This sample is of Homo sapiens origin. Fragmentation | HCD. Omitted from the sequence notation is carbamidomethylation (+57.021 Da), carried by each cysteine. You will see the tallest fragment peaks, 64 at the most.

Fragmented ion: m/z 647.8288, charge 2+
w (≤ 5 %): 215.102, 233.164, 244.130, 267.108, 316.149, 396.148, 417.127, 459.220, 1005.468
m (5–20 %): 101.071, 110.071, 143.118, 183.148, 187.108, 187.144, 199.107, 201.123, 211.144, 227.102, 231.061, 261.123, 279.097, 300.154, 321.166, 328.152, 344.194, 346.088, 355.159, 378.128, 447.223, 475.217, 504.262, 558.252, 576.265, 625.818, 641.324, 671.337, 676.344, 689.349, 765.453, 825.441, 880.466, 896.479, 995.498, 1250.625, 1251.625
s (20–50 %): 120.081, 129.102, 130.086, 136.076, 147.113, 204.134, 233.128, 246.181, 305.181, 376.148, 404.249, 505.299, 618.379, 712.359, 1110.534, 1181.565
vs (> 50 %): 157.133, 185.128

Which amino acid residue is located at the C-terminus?
Lysine, symbol K.

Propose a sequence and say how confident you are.
- LADDDFLTVTGK [0.99]

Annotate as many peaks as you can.
F immonium 120.081, y1-H2O+ 129.102, y1-NH3+ 130.086, y1+ 147.113, a2+ 157.133, b2+ 185.128, y2-NH3+ 187.108, int(TV) 201.123, y2+ 204.134, int(DD) 231.061, b3+ 300.154, y3+ 305.181, int(DDD) 346.088, int(DDF) 378.128, y4+ 404.249, int(ADDD) 417.127, y5+ 505.299, y6+ 618.379, y7+ 765.453, y8+ 880.466, y9+ 995.498, y10+ 1110.534, y11+ 1181.565